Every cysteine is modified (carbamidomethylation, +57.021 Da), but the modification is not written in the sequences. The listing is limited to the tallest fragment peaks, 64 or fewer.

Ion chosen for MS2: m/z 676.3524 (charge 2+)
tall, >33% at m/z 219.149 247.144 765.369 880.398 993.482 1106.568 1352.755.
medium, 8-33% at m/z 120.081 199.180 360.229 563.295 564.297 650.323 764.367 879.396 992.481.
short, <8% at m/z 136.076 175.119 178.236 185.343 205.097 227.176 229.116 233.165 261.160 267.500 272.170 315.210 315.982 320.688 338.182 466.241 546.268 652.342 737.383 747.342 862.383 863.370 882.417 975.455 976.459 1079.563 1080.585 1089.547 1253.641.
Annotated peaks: 120.081 imm F; 136.076 imm Y; 175.119 y1; 219.149 a2; 247.144 b2; 338.182 y2; 360.229 b3; 466.241 y4; 546.268 y5-NH3; 563.295 y5; 650.323 y6; 747.342 y7-NH3; 764.367 y7; 862.383 y8-NH3; 879.396 y8; 975.455 y9-NH3; 992.481 y9
Call: VFILDNSPGAYR (prob. 0.99)
Chemical formula: C62H94N16O18; Calculated monoisotopic mass: 1350.6932 Da; Precursor mass error: -2.2 ppm; Neutral mass: 1350.690 Da; Order not fixed by the main ion series: V1-F2, G9-A10

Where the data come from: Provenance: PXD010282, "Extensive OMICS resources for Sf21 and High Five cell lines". Species listed for the study: Spodoptera frugiperda and Trichoplusia ni. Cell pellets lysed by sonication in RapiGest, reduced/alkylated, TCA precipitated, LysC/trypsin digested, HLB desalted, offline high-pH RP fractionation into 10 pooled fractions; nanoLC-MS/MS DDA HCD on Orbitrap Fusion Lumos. Experimental condition: strain: High Five; material: cells; extract: tryptic peptides, high pH reversed-phase prefractionated; method: MaxQuant Andromeda peak list, HCD FTMS. The enzyme used for digestion was trypsin. Note that fragments of known charge are reported as if singly charged.